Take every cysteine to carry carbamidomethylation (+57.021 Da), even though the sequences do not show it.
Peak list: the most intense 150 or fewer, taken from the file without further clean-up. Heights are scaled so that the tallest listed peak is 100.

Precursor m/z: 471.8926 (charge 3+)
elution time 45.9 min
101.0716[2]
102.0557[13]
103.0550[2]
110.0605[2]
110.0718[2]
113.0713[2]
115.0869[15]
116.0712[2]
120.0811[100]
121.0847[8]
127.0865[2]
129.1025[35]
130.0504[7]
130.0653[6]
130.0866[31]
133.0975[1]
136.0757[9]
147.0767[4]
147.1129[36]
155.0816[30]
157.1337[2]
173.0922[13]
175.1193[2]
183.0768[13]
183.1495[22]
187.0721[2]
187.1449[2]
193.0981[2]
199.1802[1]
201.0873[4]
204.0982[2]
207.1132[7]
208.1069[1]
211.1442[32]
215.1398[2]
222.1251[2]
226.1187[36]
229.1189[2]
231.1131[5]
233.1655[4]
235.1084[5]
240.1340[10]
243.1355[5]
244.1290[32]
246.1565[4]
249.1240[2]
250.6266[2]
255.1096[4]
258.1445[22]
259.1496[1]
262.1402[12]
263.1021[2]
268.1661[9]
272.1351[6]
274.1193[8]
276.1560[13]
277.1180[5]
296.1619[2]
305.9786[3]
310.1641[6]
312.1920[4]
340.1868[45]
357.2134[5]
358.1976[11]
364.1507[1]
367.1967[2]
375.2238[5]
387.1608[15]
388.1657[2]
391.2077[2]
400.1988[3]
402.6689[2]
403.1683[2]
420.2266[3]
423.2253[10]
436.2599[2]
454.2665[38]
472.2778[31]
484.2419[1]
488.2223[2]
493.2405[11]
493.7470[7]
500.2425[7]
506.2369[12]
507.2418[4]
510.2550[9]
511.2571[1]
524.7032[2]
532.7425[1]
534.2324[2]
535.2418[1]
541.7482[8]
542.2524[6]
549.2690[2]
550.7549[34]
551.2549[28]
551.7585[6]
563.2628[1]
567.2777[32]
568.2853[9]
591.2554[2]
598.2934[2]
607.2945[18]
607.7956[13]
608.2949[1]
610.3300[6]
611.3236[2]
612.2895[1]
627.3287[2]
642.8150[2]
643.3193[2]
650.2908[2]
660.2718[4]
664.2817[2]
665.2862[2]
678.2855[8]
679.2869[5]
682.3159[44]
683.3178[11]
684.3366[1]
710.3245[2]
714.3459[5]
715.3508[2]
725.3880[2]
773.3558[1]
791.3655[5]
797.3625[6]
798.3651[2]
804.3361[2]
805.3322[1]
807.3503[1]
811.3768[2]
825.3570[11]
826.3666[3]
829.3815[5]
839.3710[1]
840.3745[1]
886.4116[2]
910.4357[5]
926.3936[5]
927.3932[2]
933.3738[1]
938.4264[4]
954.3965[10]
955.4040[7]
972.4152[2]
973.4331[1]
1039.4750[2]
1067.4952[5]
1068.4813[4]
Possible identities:
1) EAIDRDFGSFEK, probability 0.99
Formula: C62H92N16O22 | Calculated mass: 1412.6572 Da | Mass error: -0.9 ppm | Backbone bonds with an ion: 10 of 11 | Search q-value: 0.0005 | Protein match: Superoxide dismutase (sodA, Q186I6) | Protein positions: 131-142 | Species: Clostridioides difficile | Precursor neutral mass: 1412.656 Da | Order taken from the database: R5-D6
What each peak is: 120.0811 is Imm-F, 682.3159 is b6-H2O, 147.1129 is y1, 129.1025 is y1-H2O, 550.7549 is y9²⁺, 567.2777 is y5, 130.0866 is y1-NH3, 551.2549 is y9²⁺+i, 258.1445 is y2-H2O, 607.2945 is y10²⁺, 387.1608 is int. DRD, 607.7956 is y10²⁺+i, 102.0557 is a1, 276.1560 is y2, 173.0922 is a2, 183.0768 is b2-H2O, 683.3178 is b6-H2O+i, 493.2405 is y8²⁺, 423.2253 is y3, 568.2853 is y5+i, 510.2550 is y4, 121.0847 is Imm-F+i, 541.7482 is y9-H2O²⁺, 493.7470 is y8²⁺+i, 207.1132 is int. SF-CO, 272.1351 is int. DR, 551.7585 is y9²⁺+2i, 542.2524 is y9-H2O²⁺+i, 235.1084 is int. SF, 277.1180 is int. FE, 714.3459 is y6, 201.0873 is b2, 549.2690 is y5-H2O, 715.3508 is y6+i, 642.8150 is y11²⁺, 388.1657 is int. DRD+i, 296.1619 is b3-H2O, 598.2934 is y10-H2O²⁺, 249.1240 is int. FE-CO, 886.4116 is b8-H2O, 643.3193 is y11²⁺+i, 534.2324 is int. DRDF, 263.1021 is int. DF, 229.1189 is int. ID, 973.4331 is b9-H2O, 511.2571 is y4+i, 259.1496 is y2-H2O+i, 364.1507 is int. SFE, 608.2949 is y10²⁺+2i

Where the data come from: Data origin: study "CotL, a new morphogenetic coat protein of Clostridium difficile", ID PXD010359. The sample derives from Clostridioides difficile 630. The study characterises CotL, a spore coat protein of Clostridioides difficile needed for assembly of the spore coat and exosporium. Shotgun proteomics of purified spores was used to identify spore proteins. Only one run, from strain 630 spores, is deposited here. Experimental condition: strain: 630; material: spores; extract: total spore proteins, urea 8 M. Digest: trypsin. The peptide ions were fragmented by HCD; the mass spectrometer was Q Exactive HF.